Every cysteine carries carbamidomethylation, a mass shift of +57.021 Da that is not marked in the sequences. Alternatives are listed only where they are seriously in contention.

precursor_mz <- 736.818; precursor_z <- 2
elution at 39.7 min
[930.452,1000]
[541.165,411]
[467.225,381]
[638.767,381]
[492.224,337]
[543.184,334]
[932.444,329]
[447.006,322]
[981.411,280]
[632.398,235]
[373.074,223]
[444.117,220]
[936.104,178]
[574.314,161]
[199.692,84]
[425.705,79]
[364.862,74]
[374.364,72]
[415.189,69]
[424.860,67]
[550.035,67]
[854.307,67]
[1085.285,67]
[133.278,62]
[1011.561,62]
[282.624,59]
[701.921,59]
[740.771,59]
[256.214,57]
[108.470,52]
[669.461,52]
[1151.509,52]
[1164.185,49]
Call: Y(ph)EAVPPMIEMGR, probability 90%
Theoretical neutral mass: 1471.6241 Da
Intensity explained: 40%
Bond coverage: 4 of 11
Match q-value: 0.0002
Protein match: Very large A-kinase anchor protein (CRYBG3, Q68DQ2)
Residues: 1561-1572
Taxon: Homo sapiens
Marked peaks:
492.224,y4+
930.452,y8+
373.074,b2+
444.117,b3+
543.184,b4+
981.411,b8+

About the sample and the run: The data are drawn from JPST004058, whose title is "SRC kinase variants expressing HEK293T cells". Species of origin: Homo sapiens. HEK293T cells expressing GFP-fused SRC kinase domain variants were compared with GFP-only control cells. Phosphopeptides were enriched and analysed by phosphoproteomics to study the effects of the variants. Experimental condition: strain: HEK293T; material: cell lysate; extract: TiO2 phosphopeptide enrichment. Enzymatic digestion was performed using trypsin.